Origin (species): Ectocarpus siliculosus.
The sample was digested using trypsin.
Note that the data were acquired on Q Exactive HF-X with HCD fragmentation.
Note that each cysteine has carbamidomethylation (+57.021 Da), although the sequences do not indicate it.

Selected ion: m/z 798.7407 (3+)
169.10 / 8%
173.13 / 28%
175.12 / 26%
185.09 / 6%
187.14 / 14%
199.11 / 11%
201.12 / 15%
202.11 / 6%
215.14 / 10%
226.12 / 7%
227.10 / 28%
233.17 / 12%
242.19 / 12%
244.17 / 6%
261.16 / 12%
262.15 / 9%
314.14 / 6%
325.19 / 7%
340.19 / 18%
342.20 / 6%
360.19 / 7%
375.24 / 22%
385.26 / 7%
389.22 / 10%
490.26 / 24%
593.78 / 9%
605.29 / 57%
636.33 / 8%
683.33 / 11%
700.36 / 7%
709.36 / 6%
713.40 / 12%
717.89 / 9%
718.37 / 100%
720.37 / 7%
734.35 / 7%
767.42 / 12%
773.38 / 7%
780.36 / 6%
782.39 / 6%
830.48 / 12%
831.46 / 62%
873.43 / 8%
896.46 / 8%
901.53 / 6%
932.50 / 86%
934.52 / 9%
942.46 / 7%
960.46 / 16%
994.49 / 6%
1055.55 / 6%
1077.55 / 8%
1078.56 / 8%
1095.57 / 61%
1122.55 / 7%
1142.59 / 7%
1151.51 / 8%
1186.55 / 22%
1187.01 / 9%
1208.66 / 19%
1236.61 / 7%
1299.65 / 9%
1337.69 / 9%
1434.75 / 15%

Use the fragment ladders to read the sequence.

The precursor's neutral mass is 2393.200 Da, given m/z 798.7407 and charge 3+.

We read the y series from the C-terminus, starting from water plus a proton (19.018):
y1 175.12: +156.10 = R
y2 262.15: +87.03 = S
y3 375.24: +113.09 = L/I
y4 490.26: +115.02 = D
y5 605.29: +115.03 = D
y6 718.37: +113.08 = L/I
y7 831.46: +113.09 = L/I
y8 932.50: +101.04 = T
y9 1095.57: +163.07 = Y
y10 1208.66: +113.09 = L/I
y11 1337.69: +129.03 = E
y12 1434.75: +97.06 = P
Remaining mass between the last y ion and MH+: 959.46 = unidentified residues

With a proton (1.007) as the starting point, the b ladder from the N-terminus reads:
b2 242.19: +241.18 = a gap, perhaps K + L/I
b3 389.22: +147.03 = M(+15.99)
b? 713.40: +324.18 = unidentified residues
b? 873.43: +160.03 = C(+57.02)
b? 960.46: +87.03 = S
b? 1186.55: +226.09 = a gap, perhaps E + P
b? 1299.65: +113.10 = L/I

These singly charged ions give only part of the sequence: [gap 241.18]M[Oxidation][gap 324.18]CSPELYTLLDDLSR. Any L could be I.

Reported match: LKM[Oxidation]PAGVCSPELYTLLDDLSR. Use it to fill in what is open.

LK weighs 241.179, for the gap of 241.18.
PAGV weighs 324.180, for the gap of 324.18.
Calculated mass 2393.197 Da; observed 2393.200 Da.

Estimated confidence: 99%
Fragment annotation: 169.10 (int PA) | 173.13 (int LS-CO) | 175.12 (y1) | 185.09 (int SP) | 187.14 (int TL-CO) | 199.11 (int PE-CO) | 201.12 (int LS) | 215.14 (int TL) | 226.12 (int PAG) | 227.10 (int PE) | 242.19 (b2) | 262.15 (y2) | 314.14 (int SPE) | 325.19 (int PAGV) | 340.19 (int PEL) | 342.20 (int LLD) | 375.24 (y3) | 389.22 (b3) | 490.26 (y4) | 593.78 (b11 2+) | 605.29 (y5) | 700.36 (y6-H2O) | 709.36 (y12-NH3 2+) | 713.40 (b7) | 717.89 (y12 2+) | 718.37 (y6) | 773.38 (b14-H2O 2+) | 782.39 (b14 2+) | 831.46 (y7) | 873.43 (b8) | 896.46 (b9-CH4SO) | 932.50 (y8) | 942.46 (b9-H2O) | 960.46 (b9) | 994.49 (y18-H2O 2+) | 1077.55 (y9-H2O) | 1078.56 (y9-NH3) | 1095.57 (y9) | 1186.55 (b11) | 1208.66 (y10) | 1299.65 (b12) | 1337.69 (y11) | 1434.75 (y12)